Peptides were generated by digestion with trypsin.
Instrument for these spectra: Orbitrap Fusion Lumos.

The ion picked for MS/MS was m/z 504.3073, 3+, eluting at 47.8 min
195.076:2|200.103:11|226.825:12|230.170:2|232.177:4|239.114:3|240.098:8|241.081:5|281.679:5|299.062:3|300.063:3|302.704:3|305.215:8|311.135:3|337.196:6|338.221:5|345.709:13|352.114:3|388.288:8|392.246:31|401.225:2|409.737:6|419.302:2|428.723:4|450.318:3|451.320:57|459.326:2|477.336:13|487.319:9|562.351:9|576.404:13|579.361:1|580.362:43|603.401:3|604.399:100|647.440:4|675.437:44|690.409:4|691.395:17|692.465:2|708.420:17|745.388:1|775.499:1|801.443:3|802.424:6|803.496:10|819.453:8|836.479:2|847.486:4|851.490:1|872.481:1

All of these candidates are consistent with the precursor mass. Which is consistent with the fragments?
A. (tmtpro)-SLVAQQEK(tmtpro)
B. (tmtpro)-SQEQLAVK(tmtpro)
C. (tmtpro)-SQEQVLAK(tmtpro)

(tmtpro)-SLVAQQEK(tmtpro), listed as A. b and y ion matches: 8 for A, 2 for B and 2 for C.

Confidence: firm
Peaks accounted for: 451.32 = y1; 580.36 = y2; 708.42 = y3; 836.48 = y4; 392.25 = b1; 604.40 = b3; 675.44 = b4; 803.50 = b5; 562.35 = y2-H2O; 281.68 = y2-H2O^2; 690.41 = y3-H2O; 691.40 = y3-NH3; 345.71 = y3-H2O^2; 819.45 = y4-NH3; 409.74 = y4-H2O^2; 487.32 = b2-H2O; 477.34 = a2; 576.40 = a3; 647.44 = a4; 775.50 = a5; 200.10 = internal-AQ; 305.22 = cleaved tag